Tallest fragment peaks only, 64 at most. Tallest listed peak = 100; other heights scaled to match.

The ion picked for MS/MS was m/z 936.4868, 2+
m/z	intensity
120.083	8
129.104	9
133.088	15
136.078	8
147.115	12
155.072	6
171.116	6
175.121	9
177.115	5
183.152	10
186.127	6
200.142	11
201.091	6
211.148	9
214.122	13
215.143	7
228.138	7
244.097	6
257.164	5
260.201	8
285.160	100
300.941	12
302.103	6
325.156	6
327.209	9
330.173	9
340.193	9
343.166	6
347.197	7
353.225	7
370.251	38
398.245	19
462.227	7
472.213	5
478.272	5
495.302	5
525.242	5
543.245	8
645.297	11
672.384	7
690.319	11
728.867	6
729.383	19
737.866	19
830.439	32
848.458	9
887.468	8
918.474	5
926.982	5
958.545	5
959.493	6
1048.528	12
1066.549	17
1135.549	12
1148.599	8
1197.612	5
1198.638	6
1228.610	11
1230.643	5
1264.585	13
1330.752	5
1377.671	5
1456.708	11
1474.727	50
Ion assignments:
mz,ion
147.115,y1
347.197,y3
462.227,y4
729.383,y7
830.439,y8
1135.549,y10
1264.585,y11
1377.671,y12
1474.727,y13
737.866,y13²⁺
171.116,b2
285.160,b3
398.245,b4
495.302,b5
129.104,y1-H2O
330.173,y3-NH3
1456.708,y13-H2O
728.867,y13-H2O²⁺
478.272,b5-NH3
257.164,a3
370.251,a4
183.152,internal LP-CO
200.142,internal NL-CO
201.091,internal AE
211.148,internal LP
228.138,internal NL
340.193,internal PIE
645.297,internal PIESW[Dioxidation]
Best match: IGNLPIESW[Dioxidation]TGPLDAEK
Conf.: 0.90
PTMs: dioxidation on W9; Monoisotopic mass: 1870.9313 Da; Error: +14.8 ppm; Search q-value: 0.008; Protein's organism: Brochothrix thermosphacta; Measured neutral mass: 1870.959 Da

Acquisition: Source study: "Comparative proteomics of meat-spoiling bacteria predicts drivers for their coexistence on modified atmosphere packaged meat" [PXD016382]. Recorded for this sample: material: bacterial cells; medium: meat simulation medium; time: exponential growth phase. The protein sample was treated with trypsin for digestion. Tandem mass spectra were obtained on Q Exactive HF-X by means of HCD fragmentation.